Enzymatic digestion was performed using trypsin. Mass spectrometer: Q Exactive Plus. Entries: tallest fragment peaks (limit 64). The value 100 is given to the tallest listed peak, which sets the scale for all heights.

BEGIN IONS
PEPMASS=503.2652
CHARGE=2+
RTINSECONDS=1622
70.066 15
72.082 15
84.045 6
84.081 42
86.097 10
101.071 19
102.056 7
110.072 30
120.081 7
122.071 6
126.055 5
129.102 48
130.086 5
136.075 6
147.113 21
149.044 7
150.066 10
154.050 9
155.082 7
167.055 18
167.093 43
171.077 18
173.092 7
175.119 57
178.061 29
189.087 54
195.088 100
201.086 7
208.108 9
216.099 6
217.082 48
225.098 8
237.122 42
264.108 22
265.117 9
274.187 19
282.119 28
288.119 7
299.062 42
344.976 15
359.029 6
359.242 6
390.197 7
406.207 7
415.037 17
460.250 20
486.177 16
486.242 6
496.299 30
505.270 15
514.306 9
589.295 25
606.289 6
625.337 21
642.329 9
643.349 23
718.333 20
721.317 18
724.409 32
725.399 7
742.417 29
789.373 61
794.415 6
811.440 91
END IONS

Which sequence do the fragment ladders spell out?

At charge 2+, a precursor m/z of 503.2652 gives a neutral mass of 1004.516 Da.

y series, C-terminal residue first, counted from water plus a proton (19.018):
y1 175.119: +156.101 = R
y3 359.242: +184.123 = a gap that could be A + L/I
y4 496.299: +137.057 = H
y5 625.337: +129.038 = E
y6 724.409: +99.072 = V
y7 811.440: +87.031 = S
What remains between the final y ion and the whole peptide (MH+)? 194.08 = a gap that could be G + H

We read the b series from the N-terminus, starting from a proton (1.007):
b2 195.088: +194.081 = a gap that could be G + H
b3 282.119: +87.031 = S
b? 718.333: +436.214 = a gap (residues unknown)
Delta (MH+ - H2O - last b): 269.18 = a gap that could be L/I + R

From b 718.333, y 359.242 and the neutral mass: 71.04 = A
From b 718.333, y 175.119 and the neutral mass: 113.08 = L/I

What the steps support is <194.081>SVEHALR; they leave the rest open. Leu and Ile weigh the same, so both are written L.

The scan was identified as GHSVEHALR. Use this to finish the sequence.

Gap 194.081 -> GH (194.080)
Its calculated mass is 1004.515 Da, and the precursor gives 1004.516.

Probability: 99%
Peak assignments:
* 72.082 = imm V
* 84.045 = imm E-H2O
* 86.097 = imm L/I
* 102.056 = imm E
* 110.072 = imm H
* 167.093 = a2
* 175.119 = y1
* 195.088 = b2
* 264.108 = b3-H2O
* 282.119 = b3
* 359.242 = y3
* 496.299 = y4
* 625.337 = y5
* 718.333 = b7
* 724.409 = y6
* 794.415 = y7-NH3
* 811.440 = y7